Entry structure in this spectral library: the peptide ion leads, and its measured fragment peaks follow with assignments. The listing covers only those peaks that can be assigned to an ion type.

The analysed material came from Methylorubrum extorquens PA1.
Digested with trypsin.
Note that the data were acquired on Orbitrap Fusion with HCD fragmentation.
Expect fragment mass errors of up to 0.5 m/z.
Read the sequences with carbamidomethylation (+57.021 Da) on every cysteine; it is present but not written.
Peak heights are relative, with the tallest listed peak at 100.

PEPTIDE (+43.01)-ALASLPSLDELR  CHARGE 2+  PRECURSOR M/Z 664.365
115.2 2 b1
175.1 3 y1
200.2 3 a2
228.1 40 b2
288.1 4 y2
299.1 20 b3
367.2 3 y6 2+
368.1 51 b4-H2O
386.2 8 b4
415.2 6 y7 2+
417.2 5 y3
418.3 1 y3 isotope
471.8 3 y8 2+
481.2 5 b5-H2O
829.5 100 y7
830.5 24 y7 isotope
942.6 7 y8
943.6 3 y8 isotope
1029.6 14 y9
1030.6 4 y9 isotope
1100.6 5 y10
Assignment confidence: probable

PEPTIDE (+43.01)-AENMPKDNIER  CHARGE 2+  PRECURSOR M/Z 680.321
175.1 16 y1
244.2 17 b2
358.2 33 b3
387.7 6 y6 2+
417.2 6 y3
436.3 15 y7 2+
501.9 7 y8 2+
531.2 10 y4
558.8 12 y9 2+
623.3 9 y10 2+
646.4 13 y5
697.3 5 b6-NH3
829.4 5 b7
871.5 100 y7
872.5 24 y7 isotope
1002.5 11 y8
Assignment confidence: probable